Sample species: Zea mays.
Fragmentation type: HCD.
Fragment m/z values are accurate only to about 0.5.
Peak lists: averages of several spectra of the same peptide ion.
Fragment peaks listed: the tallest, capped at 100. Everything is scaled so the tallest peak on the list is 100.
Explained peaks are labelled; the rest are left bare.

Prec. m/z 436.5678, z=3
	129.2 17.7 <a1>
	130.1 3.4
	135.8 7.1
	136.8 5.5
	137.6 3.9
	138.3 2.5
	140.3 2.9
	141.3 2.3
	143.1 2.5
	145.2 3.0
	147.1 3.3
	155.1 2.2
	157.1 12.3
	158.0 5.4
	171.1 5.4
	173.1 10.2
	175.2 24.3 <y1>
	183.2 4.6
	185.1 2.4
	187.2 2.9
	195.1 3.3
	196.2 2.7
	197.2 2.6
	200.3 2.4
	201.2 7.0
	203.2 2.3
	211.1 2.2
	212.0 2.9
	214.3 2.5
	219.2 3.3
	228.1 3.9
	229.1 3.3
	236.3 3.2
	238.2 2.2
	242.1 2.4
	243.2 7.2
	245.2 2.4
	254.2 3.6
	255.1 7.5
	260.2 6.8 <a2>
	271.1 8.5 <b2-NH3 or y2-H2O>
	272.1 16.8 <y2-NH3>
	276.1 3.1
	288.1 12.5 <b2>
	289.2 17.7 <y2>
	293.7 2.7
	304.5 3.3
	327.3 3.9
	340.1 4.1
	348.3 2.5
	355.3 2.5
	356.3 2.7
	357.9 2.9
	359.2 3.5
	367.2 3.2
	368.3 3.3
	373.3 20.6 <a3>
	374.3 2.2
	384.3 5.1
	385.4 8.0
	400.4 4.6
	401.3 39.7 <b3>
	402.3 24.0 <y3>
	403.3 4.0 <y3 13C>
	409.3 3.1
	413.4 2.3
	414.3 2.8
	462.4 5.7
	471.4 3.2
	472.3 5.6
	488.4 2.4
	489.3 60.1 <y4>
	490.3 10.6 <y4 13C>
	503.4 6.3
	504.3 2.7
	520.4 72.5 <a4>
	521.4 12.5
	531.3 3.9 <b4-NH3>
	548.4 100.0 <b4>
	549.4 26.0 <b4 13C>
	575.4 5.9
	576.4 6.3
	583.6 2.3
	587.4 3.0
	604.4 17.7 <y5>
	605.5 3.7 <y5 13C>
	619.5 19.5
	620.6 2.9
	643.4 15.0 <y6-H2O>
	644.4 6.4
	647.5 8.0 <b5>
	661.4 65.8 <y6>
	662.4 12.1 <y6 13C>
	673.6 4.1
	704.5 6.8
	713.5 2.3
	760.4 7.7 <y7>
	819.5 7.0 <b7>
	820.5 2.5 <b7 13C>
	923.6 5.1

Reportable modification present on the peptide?
No, none to report.

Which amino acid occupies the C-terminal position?
Arginine, written R.

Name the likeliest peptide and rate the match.
* RMLFVGDSLNR | confident

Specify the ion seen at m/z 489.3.
Ion y4 is the peak at m/z 489.3: the last 4 residues (SLNR), charge 1+.